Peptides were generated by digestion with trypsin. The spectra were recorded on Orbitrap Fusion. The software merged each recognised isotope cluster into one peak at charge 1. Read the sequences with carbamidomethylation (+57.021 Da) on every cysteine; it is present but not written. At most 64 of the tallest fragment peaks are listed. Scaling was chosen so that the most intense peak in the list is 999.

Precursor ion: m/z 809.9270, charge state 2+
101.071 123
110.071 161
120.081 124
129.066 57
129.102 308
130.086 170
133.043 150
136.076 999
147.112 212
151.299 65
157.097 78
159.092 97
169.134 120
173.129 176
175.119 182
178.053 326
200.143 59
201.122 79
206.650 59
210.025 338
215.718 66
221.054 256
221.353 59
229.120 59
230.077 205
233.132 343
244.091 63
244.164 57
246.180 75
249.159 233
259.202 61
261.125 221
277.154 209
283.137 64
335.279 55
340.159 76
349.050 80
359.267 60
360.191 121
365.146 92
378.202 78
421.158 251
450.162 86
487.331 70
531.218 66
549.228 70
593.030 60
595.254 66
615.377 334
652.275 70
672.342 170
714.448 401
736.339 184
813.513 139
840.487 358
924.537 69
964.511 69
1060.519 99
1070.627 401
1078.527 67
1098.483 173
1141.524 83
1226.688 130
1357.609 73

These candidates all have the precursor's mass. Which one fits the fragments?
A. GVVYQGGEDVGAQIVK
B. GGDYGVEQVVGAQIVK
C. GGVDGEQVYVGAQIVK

B (GGDYGVEQVVGAQIVK). For the b and y ions, the match counts are 7 for A, 12 for B and 6 for C.

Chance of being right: 0.99
Interpreted peaks: 147.112 [y1] | 246.180 [y2] | 359.267 [y3] | 487.331 [y4] | 615.377 [y6] | 714.448 [y7] | 813.513 [y8] | 1070.627 [y10] | 1226.688 [y12] | 230.077 [b3] | 450.162 [b5] | 549.228 [b6] | 129.102 [y1-H2O] | 130.086 [y1-NH3] | 924.537 [y9-NH3] | 531.218 [b6-H2O] | 101.071 [immonium Q] | 136.076 [immonium Y]